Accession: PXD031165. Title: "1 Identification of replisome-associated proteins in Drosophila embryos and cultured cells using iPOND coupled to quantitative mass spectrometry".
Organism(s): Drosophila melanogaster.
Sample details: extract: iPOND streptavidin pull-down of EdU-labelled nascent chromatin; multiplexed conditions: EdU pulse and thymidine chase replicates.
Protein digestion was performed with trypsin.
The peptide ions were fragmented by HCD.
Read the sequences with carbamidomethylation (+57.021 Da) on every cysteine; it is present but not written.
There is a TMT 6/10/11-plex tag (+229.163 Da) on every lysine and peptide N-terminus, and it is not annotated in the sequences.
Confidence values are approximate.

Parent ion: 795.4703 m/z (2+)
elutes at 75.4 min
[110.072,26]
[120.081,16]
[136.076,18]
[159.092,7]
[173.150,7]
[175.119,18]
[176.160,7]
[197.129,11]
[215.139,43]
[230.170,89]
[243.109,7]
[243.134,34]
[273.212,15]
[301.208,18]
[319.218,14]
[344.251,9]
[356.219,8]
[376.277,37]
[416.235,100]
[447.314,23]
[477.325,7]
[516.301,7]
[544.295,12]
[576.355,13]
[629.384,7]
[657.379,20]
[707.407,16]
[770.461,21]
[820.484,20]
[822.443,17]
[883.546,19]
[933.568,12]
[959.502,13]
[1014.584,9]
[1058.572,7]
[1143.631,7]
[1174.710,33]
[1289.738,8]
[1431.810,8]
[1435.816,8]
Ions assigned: 376.277 [y1], 447.314 [y2], 576.355 [y3], 820.484 [y5], 933.568 [y6], 1174.710 [y9], 1289.738 [y10], 301.208 [b1], 416.235 [b2], 544.295 [b4], 657.379 [b5], 770.461 [b6], 883.546 [b7], 1014.584 [b8], 1143.631 [b9], 273.212 [a1], 516.301 [a4], 629.384 [a5], 230.170 [whole tag]
Proposed sequence: ADGALLLMEAK
Probability: 0.99
Mods: only the fixed ones
Formula: C65[13C]8H126N14[15N]2O20S
Monoisotopic mass: 1588.9264 Da
Explained intensity: 61%
Cleavages seen: 9 of 10
Protein: ATP synthase subunit b, mitochondrial (ATPsynB, Q94516)
Protein's organism: Drosophila melanogaster
Order taken from the database: G3-A4